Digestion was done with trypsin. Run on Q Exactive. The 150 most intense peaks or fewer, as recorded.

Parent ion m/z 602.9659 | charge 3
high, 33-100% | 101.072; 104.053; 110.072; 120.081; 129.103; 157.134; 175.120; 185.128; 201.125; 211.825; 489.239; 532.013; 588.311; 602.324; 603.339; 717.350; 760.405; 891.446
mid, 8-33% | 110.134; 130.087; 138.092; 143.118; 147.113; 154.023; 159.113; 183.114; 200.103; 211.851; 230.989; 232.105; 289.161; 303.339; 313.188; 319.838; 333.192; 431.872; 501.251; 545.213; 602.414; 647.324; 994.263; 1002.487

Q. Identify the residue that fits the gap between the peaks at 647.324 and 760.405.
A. Difference 113.081, in line with leucine or isoleucine (L/I) (residue mass 113.084).

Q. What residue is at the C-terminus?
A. R (arginine).

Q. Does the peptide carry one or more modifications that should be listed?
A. No, none.

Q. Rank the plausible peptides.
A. KNSSMVLMAQEVAENR [very high]

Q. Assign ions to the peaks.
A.
175.120  y1
289.161  y2
489.239  y4
588.311  y5
717.350  y6
647.324  b6
760.405  b7
891.446  b8
200.103  b4-H2O^2
101.072  immonium Q
104.053  immonium M

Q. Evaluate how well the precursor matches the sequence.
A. That is an error of -0.3 ppm, since the calculated m/z is 602.9661.

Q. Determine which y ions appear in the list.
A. y1, y2, y4, y5 and y6.